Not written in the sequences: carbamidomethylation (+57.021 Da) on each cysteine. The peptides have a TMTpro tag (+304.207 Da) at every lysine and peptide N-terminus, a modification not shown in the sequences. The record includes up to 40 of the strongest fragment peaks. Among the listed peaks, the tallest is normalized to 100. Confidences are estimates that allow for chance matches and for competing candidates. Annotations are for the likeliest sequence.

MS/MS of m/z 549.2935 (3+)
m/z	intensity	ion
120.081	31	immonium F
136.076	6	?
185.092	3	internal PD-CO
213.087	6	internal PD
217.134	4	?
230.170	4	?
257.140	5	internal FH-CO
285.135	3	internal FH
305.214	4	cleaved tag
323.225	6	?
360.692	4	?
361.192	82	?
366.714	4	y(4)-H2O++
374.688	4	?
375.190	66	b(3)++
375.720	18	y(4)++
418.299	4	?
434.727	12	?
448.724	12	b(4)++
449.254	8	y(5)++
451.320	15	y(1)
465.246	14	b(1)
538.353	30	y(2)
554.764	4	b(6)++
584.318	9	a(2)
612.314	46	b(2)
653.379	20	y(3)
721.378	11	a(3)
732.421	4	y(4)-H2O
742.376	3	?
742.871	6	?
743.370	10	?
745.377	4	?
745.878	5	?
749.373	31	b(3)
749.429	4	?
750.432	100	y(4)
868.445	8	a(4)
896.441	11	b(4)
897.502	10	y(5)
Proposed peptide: CFHFPDSK
Probability: 99%
Other possibilities: -
Mods: only the fixed ones | Calculated mass: 1644.8579 Da | Precursor mass error: +0.4 ppm | Intensity explained: 75% | Bonds covered: 7 of 7

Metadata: Origin (species): Mus musculus. Recorded for this sample: extract: streptavidin-enriched biotinylated proteins; fraction: fraction 9. The peptides result from digestion with trypsin. Fragmented by HCD.